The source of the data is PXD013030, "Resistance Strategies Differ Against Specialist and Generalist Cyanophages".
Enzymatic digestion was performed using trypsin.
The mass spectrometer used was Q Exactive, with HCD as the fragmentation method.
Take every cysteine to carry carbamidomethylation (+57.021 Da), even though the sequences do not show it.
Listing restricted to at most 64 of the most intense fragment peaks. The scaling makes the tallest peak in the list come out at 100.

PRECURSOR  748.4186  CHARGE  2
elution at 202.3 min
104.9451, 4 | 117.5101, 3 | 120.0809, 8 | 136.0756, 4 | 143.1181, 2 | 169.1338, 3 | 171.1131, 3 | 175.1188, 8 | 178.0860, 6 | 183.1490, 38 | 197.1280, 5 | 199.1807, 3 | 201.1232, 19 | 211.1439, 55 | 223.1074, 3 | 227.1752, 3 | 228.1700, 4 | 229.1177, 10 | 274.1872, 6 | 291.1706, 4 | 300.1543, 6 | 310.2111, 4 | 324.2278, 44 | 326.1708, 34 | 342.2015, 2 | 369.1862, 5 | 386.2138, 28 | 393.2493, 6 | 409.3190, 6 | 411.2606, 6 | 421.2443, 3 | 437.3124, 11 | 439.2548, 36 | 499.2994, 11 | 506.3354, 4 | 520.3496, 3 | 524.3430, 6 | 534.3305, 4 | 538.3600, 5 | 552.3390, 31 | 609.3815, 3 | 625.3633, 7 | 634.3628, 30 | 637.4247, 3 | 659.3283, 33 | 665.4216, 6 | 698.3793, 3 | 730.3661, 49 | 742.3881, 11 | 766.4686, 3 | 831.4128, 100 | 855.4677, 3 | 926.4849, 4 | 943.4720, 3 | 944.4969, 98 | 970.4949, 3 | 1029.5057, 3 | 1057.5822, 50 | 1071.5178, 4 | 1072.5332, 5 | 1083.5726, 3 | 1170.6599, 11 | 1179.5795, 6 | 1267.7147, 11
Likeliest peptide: unassigned
Precursor neutral mass: 1494.823 Da